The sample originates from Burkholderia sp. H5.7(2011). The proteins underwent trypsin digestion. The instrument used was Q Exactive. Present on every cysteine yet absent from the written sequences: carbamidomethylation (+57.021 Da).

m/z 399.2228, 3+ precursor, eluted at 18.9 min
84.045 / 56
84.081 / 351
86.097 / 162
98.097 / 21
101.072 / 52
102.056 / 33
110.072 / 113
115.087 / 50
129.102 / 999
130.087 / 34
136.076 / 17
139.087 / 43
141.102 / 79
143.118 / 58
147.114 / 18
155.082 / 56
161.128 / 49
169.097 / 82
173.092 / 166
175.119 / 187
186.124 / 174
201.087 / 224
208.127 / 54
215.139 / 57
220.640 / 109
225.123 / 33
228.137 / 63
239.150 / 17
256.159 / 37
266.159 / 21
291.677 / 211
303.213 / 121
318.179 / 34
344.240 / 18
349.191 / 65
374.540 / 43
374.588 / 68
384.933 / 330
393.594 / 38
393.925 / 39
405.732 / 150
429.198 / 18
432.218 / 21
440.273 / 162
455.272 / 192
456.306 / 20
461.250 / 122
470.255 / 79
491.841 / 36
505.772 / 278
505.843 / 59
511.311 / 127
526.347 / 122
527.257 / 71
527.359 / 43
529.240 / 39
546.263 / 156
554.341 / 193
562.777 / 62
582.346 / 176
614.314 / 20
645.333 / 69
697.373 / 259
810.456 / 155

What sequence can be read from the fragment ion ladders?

The precursor has m/z 399.2228 and charge 3+, which gives a neutral mass of 1194.647 Da.

For the y series, read from the C-terminus and start from water plus a proton (19.018):
y1 175.119: +156.101 = R
y2 303.213: +128.094 = K
y3 440.273: +137.060 = H
y4 511.311: +71.038 = A
y5 582.346: +71.035 = A
y6 697.373: +115.027 = D
y7 810.456: +113.083 = L/I
Step from the last y ion to MH+: 385.20 = a stretch that the mass alone does not identify

b series, read from the N-terminus, starting from a proton (1.007):
b2 186.124: +185.117 = a gap consistent with G + K
b(n) 614.314: +428.190 = a stretch that the mass alone does not identify

Joining the ladders at b 186.124 and y 810.456: 200.08 = a gap consistent with A + E

Together the steps give [gap 185.117][gap 200.08]LDAAHKR, with each open stretch written as its mass. Each L may be isoleucine.

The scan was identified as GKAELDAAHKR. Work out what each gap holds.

Gap 185.117 -> GK (185.116)
Gap 200.08 -> AE (200.080)
The whole peptide comes to 1194.647 Da, against 1194.647 measured.

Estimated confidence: near certain
Ion assignments:
84.081  imm K-17
505.772  y9^2+
697.373  y6
201.087  int. AE
291.677  y5^2+
175.119  y1
582.346  y5
186.124  b2
173.092  int. AE-28
440.273  y3
86.097  imm L/I
810.456  y7
405.732  y7^2+
511.311  y4
461.250  y8-18^2+
303.213  y2
110.072  imm H
220.640  y3^2+
169.097  b2-17
470.255  y8^2+
349.191  y6^2+
84.045  imm E-18
256.159  y4^2+
102.056  imm E
266.159  int. HK
614.314  b6
429.198  int. AELD
239.150  b3-18